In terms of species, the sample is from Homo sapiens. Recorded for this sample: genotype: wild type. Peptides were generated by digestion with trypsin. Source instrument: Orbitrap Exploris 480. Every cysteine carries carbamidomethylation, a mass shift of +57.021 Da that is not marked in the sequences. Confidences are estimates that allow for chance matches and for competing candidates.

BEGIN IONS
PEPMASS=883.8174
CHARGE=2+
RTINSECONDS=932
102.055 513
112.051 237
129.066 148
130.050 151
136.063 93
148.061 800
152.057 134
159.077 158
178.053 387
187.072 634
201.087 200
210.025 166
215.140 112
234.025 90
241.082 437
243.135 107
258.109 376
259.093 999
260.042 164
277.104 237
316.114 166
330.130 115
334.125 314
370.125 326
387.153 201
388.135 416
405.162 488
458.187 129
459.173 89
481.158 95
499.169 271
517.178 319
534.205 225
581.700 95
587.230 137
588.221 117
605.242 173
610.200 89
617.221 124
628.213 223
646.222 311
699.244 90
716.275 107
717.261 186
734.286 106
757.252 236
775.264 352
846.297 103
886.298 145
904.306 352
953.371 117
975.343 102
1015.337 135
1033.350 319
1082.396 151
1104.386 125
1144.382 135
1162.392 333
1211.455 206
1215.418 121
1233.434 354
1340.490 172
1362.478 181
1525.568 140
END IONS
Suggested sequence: EEEEEEEEEAEAGEE
Certainty: confident
Modifications: none; Formula: C68H99N15O40; Calculated mass: 1765.6174 Da; Mass error: +1.6 ppm; Share of listed intensity explained: 76%; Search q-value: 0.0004; Species: Homo sapiens; Precursor neutral mass: 1765.620 Da; Specificity: one end was not made by the enzyme; Order taken from the database: none
Assignments:
b2	259.093
y1	148.061
internal GE	187.072
a1	102.055
y4	405.162
b2-H2O	241.082
b3	388.135
internal EAG	258.109
b10	1233.434
b6	775.264
b7	904.306
b9	1162.392
b3-H2O	370.125
b8	1033.350
b4	517.178
y3	334.125
b5	646.222
b4-H2O	499.169
y2	277.104
b6-H2O	757.252
y5	534.205
b5-H2O	628.213
y4-H2O	387.153
internal EA	201.087
b11	1362.478
y6	605.242
y3-H2O	316.114
internal GE-CO	159.077
y1-H2O	130.050
internal AG	129.066
b7-H2O	886.298
y6-H2O	587.230
b8-H2O	1015.337
b9-H2O	1144.382
b10-H2O	1215.418
internal EEA	330.130
y7-H2O	716.275
y7	734.286
internal EEEA	459.173